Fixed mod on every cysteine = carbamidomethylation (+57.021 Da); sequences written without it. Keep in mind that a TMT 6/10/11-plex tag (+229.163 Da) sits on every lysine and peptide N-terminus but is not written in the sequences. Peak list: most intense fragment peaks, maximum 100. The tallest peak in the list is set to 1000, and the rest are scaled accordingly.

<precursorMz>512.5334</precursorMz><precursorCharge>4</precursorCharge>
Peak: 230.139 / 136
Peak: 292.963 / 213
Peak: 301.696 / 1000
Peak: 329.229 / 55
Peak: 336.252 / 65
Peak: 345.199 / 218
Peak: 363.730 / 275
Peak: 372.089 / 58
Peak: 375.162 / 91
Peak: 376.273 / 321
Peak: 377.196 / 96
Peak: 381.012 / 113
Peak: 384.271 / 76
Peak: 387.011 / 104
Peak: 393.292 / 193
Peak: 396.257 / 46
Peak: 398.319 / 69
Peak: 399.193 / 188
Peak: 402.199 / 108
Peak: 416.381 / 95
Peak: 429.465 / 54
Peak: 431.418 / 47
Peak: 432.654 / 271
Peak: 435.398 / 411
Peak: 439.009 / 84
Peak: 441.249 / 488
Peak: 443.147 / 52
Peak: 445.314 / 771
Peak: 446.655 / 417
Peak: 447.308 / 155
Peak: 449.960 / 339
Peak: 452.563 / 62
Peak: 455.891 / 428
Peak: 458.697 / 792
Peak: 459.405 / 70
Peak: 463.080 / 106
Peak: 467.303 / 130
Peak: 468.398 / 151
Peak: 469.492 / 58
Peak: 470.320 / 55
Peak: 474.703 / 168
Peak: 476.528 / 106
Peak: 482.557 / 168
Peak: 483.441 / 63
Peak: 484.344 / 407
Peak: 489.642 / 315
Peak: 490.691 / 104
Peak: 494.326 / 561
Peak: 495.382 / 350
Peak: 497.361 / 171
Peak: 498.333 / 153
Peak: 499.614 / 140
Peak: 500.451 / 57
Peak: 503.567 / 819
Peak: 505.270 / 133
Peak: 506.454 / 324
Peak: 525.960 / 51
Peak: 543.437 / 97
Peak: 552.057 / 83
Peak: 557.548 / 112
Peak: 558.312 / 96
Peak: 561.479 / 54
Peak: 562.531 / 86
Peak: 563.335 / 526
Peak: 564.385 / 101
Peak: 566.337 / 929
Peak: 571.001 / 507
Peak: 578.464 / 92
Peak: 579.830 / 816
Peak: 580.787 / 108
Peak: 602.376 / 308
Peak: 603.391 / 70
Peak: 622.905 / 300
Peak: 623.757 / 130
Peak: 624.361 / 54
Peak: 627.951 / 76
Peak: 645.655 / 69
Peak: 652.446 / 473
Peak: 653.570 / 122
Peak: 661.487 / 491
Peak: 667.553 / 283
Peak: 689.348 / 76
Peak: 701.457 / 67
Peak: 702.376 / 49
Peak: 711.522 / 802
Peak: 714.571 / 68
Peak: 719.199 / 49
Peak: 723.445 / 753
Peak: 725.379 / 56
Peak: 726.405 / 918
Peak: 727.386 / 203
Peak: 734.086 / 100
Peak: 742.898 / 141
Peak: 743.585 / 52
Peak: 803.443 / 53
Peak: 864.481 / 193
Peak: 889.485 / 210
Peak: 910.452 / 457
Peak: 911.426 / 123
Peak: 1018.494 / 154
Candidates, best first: {"SVFYYEILNSPEK": "99%"}
Modifications: only the fixed ones
Molecular formula: C91[13C]8H149N17[15N]2O27
Monoisotopic mass: 2046.1079 Da
Mass error: -1.7 ppm
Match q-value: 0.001
Cleavage: one end was not made by the enzyme
Residues the ladder does not order: S1-F3, P11-E12
Matched peaks: 376.273: y1, 602.376: y3, 301.696: y3++, 345.199: y4++, 803.443: y5, 579.830: y8++, 742.898: y10++, 563.335: b3, 726.405: b4, 889.485: b5, 1018.494: b6

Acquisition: Organism: Homo sapiens. Conditions of this sample: fraction: 18. Proteolysis: trypsin. The spectra come from Orbitrap Fusion Lumos, and fragmentation was by CID.